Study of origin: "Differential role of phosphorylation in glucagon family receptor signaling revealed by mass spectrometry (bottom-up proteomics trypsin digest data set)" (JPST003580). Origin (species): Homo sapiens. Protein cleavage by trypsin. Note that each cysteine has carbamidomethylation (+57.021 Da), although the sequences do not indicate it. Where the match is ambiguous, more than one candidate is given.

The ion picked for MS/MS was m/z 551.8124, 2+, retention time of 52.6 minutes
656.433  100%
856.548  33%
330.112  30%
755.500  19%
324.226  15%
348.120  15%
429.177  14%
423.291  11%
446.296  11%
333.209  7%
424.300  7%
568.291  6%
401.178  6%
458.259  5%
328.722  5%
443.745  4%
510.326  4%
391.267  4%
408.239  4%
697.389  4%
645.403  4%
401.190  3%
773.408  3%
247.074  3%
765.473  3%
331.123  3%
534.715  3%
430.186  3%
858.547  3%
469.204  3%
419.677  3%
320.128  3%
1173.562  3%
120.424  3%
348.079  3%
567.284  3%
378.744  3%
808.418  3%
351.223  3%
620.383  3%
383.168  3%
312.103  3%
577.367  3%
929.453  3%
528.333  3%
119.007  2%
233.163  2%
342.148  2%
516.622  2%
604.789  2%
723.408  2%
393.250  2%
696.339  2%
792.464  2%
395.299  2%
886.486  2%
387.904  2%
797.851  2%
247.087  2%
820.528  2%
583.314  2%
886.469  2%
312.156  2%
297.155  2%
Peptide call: DMTVPILVSK (prob. 99%)
Mods: none; Chemical formula: C49H87N11O15S; Monoisotopic mass: 1101.6104 Da; Matched intensity: 61%; Protein match: Lipoamide acyltransferase component of branched-chain alpha-keto acid dehydrogenase complex, mitochondrial (DBT, P11182); Location: 234-243; Measured neutral mass: 1101.610 Da
Peak identities:
- 656.433: y6
- 856.548: y8
- 330.112: b3-H2O
- 755.500: y7
- 324.226: internal PIL
- 348.120: b3
- 429.177: b4-H2O
- 446.296: y4
- 333.209: y3
- 328.722: y6++
- 510.326: internal PILVS
- 247.074: b2
- 320.128: a3